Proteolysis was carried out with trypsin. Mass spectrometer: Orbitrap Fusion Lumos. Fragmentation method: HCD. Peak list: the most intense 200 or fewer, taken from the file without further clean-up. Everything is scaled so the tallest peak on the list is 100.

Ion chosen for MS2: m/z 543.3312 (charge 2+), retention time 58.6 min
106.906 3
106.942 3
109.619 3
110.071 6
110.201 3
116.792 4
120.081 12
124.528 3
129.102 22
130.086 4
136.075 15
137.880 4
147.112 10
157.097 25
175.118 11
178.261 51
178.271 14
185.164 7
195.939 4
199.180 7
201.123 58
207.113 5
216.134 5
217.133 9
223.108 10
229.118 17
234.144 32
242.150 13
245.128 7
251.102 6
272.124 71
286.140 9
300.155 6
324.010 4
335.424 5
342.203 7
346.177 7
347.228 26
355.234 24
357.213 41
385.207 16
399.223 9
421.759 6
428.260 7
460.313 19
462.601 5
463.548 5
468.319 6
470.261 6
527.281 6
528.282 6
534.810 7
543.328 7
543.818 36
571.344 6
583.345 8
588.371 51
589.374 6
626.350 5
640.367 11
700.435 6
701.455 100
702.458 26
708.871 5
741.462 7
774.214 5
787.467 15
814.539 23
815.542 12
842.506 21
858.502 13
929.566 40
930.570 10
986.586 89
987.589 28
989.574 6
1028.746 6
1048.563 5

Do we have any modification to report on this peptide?
None to report.

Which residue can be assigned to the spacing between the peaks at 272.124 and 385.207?
Spacing 113.083 -> leucine or isoleucine (L/I), residue mass 113.084.

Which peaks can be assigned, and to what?
147.112 (y1 +K) | 234.144 (y2 +S) | 347.228 (y3 +I) | 460.313 (y4 +I) | 588.371 (y5 +Q) | 701.455 (y6 +I) | 814.539 (y7 +I) | 929.566 (y8 +D) | 986.586 (y9 +G) | 157.097 (b2 +VG) | 272.124 (b3 +D) | 385.207 (b4 +I) | 626.350 (b6 +IQ) | 130.086 (y1-NH3) | 216.134 (y2-H2O) | 571.344 (y5-NH3) | 129.102 (a2) | 357.213 (a4) | 543.328 (p++) | 201.123 (int. IS) | 229.118 (int. DI) | 242.150 (int. IQ) | 286.140 (int. GDI) | 342.203 (int. DII) | 355.234 (int. IIQ) | 399.223 (int. GDII) | 468.319 (int. IIQI) | 470.261 (int. DIIQ) | 589.374 (y5 M+1) | 702.458 (y6 M+1) | 815.542 (y7 M+1) | 930.570 (y8 M+1) | 987.589 (y9 M+1)

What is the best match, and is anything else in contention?
VGDIIQIISK
Estimated confidence: 99%

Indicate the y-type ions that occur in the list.
y1, y2, y3, y4, y5, y6, y7, y8 and y9.

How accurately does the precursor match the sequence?
The calculated m/z equals 543.3319; accordingly, the error equals -1.3 ppm.